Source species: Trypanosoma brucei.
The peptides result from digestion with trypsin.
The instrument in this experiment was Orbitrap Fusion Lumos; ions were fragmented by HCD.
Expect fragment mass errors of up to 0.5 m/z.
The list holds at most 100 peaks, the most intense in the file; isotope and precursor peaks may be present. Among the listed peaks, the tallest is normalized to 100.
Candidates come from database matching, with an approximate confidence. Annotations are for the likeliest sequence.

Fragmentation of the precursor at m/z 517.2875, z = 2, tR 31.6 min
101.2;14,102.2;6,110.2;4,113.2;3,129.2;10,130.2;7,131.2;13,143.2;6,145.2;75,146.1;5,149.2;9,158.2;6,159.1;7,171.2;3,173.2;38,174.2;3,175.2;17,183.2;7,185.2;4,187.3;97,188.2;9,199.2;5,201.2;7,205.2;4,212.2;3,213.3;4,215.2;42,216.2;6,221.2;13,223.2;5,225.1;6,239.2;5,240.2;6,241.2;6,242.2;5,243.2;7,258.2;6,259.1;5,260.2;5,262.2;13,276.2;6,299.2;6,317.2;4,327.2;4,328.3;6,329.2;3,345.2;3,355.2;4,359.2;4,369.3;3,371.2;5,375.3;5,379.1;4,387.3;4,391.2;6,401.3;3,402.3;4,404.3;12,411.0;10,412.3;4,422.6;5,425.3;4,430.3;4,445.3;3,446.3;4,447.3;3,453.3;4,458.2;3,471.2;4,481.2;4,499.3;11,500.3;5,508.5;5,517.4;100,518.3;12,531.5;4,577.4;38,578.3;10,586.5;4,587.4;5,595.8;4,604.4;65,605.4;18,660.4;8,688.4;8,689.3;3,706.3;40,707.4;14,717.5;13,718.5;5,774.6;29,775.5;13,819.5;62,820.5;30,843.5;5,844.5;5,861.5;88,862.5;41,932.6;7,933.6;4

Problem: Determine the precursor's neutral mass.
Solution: M = (m/z − 1.00728) × 2 = 1032.560 Da.

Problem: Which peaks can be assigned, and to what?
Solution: y1 +R 175.2, y2 +T 276.2, y3 +Q 404.3, y5 +SL 604.4, y6 +L 717.5, y7 +G 774.6, y8 +S 861.5, y9 +A 932.6, b2 +TA 173.2, b3 +S 260.2, b4 +G 317.2, b5 +L 430.3, y1-NH3 158.2, y2-H2O 258.2, y3-NH3 387.3, y5-H2O 586.5, y5-NH3 587.4, y8-H2O 843.5, y8-NH3 844.5, b4-H2O 299.2, b5-H2O 412.3, a2 145.2, b6-H2O or y4-H2O 499.3, y5 isotope 605.4, y6 isotope 718.5, y7 isotope 775.5, y8 isotope 862.5, y9 isotope 933.6

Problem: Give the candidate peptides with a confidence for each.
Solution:
1) TASGLSLQTR 0.99

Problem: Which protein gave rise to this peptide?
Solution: NADH dehydrogenase [ubiquinone] 1 alpha subcomplex assembly factor 3 (Tb11.01.1500, Q383V4), residues 217 to 226.

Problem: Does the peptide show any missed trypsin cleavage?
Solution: None present.

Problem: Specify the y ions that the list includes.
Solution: y1, y2, y3, y5, y6, y7, y8 and y9.

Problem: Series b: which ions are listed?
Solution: b2, b3, b4 and b5.